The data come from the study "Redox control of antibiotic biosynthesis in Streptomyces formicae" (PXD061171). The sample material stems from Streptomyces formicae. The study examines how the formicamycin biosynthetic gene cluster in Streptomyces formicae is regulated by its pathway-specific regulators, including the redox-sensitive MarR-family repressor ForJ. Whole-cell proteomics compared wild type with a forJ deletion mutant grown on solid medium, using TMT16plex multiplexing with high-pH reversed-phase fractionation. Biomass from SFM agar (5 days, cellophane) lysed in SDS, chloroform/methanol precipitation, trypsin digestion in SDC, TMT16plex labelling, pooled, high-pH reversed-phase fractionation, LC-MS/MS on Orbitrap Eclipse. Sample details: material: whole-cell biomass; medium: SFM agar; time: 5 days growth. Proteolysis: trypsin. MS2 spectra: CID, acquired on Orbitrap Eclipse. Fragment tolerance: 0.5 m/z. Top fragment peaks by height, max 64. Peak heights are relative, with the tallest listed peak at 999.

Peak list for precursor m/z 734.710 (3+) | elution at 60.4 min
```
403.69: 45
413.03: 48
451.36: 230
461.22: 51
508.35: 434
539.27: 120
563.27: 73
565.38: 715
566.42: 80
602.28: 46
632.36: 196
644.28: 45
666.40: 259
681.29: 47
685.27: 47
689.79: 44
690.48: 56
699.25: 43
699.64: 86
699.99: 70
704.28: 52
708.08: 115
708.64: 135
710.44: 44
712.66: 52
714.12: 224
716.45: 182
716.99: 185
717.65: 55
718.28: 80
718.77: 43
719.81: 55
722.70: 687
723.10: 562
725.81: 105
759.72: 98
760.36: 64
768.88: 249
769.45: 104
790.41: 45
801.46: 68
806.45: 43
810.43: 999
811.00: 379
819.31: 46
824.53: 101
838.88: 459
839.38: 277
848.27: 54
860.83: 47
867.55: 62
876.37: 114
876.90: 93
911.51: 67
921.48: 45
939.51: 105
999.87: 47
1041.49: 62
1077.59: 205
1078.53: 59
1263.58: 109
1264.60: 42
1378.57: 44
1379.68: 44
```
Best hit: [+304.2071]-QVEETDAWDGTTGGK[+304.2071]
Estimated confidence: 0.99
Mods: a TMTpro tag on the N-terminus and a TMTpro tag on K15
Calculated mass: 2201.1097 Da
Explained intensity: 54%
Backbone bonds with an ion: 9 of 14
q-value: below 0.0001
Protein: Probable M18 family aminopeptidase 2 (apeB, A0A291QBS8)
Measured neutral mass: 2201.108 Da
Annotation: y1 at 451.36 | y7-H2O++ at 461.22 | y2 at 508.35 | b7++ at 539.27 | y8++ at 563.27 | y3 at 565.38 | y3 isotope at 566.42 | b8++ at 632.36 | b3-NH3 at 644.28 | y4 at 666.40 | b9++ at 689.79 | b10++ at 718.28 | b11++ at 768.88 | b4 at 790.41 | y6-H2O at 806.45 | b12-H2O++ at 810.43 | b12++ at 819.31 | y6 at 824.53 | b13-H2O++ at 838.88 | b14-H2O++ at 867.55 | b14++ at 876.37 | y7-H2O at 921.48 | y7 at 939.51 | b7 at 1077.59 | b7 isotope at 1078.53 | b8 at 1263.58 | b8 isotope at 1264.60 | b9 at 1378.57 | b9 isotope at 1379.68